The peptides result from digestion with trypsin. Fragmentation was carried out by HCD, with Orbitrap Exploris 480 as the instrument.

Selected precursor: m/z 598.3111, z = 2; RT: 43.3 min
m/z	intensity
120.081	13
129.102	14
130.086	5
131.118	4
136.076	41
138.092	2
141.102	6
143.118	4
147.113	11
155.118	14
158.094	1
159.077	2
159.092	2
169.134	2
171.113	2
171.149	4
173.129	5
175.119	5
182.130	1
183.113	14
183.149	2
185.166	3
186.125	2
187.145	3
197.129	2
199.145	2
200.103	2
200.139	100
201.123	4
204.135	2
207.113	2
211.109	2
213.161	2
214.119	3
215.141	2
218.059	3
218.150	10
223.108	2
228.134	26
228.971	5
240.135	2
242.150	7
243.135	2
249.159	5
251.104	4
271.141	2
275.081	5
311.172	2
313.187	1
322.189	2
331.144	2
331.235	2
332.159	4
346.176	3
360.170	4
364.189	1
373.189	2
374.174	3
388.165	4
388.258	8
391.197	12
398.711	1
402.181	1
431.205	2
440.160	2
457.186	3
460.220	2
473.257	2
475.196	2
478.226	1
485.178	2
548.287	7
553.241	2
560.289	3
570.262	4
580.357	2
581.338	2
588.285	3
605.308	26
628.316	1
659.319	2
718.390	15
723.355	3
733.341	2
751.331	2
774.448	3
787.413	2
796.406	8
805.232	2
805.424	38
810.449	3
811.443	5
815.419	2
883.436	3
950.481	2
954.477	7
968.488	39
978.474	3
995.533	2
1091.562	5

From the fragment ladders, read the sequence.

Precursor (2+) at m/z 598.3111: neutral mass 1194.608 Da.

y-ion ladder, read starting at the C-terminus, from H2O plus a proton (19.018):
y1 147.113: +128.095 = K
y2 218.150: +71.037 = A
y3 331.235: +113.085 = L/I
y4 388.258: +57.023 = G
y5 548.287: +160.029 = C(+57.02)
y6 605.308: +57.021 = G
y7 718.390: +113.082 = L/I
y8 805.424: +87.034 = S
y9 968.488: +163.064 = Y
Taking the last y ion from MH+ leaves 227.13 = a gap consistent with A + R, or L/I + N, or Q + V

For the b series, read from the N-terminus and start from a proton (1.007):
b2 228.134: +227.127 = a gap consistent with A + R, or L/I + N, or Q + V
b3 391.197: +163.063 = Y
b4 478.226: +87.029 = S
b ion 978.474: +500.248 = an open gap
What remains between the final b ion and the whole peptide (MH+, less water)? 199.13 = a gap consistent with A + K

Result: [227.127 Da]YSLGC(cam)GLAK, incomplete where a mass is shown. Each L may be isoleucine.

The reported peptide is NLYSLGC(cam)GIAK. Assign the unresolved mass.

NL accounts for the 227.127 gap (calc. 227.127).
Its calculated mass is 1194.607 Da, and the precursor gives 1194.608.

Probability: 0.99
Peak labels: a(2) 200.139 | immonium Y 136.076 | y(9) 968.488 | y(8) 805.424 | y(6) 605.308 | b(2) 228.134 | y(7) 718.390 | y(1)-H2O 129.102 | b(3) 391.197 | y(1) 147.113 | y(2) 218.150 | y(4) 388.258 | internal-GIA 242.150 | y(5) 548.287 | y(1)-NH3 130.086 | internal-GC(cam)G 275.081 | y(2)-NH3 201.123 | internal-LG-CO 143.118 | internal-LGC(cam)G 388.165 | internal-YS 251.104 | internal-GC(cam) 218.059 | internal-LYS-H2O 346.176 | y(6)-NH3 588.285 | b(9) 978.474 | b(3)-NH3 374.174 | b(4)-H2O 460.220 | internal-YS-CO 223.108 | y(3) 331.235 | b(3)-H2O 373.189 | internal-LGC(cam) 331.144 | b(2)-NH3 211.109 | y(9)-H2O 950.481 | internal-LG 171.113 | y(8)-H2O 787.413 | b(4) 478.226 | internal-LYS 364.189 | internal-C(cam)GIA 402.181